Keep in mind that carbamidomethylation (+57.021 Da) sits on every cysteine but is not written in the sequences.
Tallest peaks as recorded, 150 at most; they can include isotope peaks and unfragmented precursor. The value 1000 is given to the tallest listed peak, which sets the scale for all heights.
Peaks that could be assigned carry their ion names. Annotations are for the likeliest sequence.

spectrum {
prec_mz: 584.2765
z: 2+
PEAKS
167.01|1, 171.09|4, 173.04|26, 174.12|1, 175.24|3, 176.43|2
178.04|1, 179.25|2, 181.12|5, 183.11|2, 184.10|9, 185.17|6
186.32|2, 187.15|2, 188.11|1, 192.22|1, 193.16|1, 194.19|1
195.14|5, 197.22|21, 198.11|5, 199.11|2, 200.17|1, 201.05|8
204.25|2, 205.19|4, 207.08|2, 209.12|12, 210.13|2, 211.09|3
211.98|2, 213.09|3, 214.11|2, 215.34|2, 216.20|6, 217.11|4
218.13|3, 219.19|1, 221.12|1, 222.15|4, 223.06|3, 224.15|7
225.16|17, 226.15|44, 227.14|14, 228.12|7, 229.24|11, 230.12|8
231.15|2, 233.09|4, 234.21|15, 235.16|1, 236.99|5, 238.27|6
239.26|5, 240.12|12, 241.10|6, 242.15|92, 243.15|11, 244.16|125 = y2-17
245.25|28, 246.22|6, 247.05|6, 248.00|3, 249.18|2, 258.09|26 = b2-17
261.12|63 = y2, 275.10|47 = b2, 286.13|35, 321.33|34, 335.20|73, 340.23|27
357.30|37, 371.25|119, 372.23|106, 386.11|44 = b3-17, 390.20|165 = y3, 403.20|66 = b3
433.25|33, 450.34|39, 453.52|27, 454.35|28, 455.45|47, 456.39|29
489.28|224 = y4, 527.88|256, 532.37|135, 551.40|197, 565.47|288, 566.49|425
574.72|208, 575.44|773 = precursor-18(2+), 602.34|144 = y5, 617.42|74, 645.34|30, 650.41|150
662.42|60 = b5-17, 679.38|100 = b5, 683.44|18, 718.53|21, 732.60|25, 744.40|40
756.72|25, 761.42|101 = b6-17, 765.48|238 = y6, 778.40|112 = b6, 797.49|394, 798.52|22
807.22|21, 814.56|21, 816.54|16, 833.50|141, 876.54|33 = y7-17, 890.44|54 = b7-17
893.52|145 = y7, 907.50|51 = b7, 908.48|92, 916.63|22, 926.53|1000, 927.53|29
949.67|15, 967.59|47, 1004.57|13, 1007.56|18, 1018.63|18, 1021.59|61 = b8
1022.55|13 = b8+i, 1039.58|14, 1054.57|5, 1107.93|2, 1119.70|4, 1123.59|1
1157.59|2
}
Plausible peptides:
* CNQYLVENK [99%]
Modified residues: only the fixed ones; Elemental formula: C49H78N14O17S; Precursor mass error: -0.5 ppm; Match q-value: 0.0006; Neutral mass: 1166.538 Da

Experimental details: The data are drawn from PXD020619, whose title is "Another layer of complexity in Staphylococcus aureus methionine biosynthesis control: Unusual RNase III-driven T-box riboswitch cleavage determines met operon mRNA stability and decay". The sample was sourced from Staphylococcus aureus subsp. aureus str. Newman. The peptides result from digestion with trypsin. Low-resolution MS/MS; allow 0.5 m/z on fragment masses.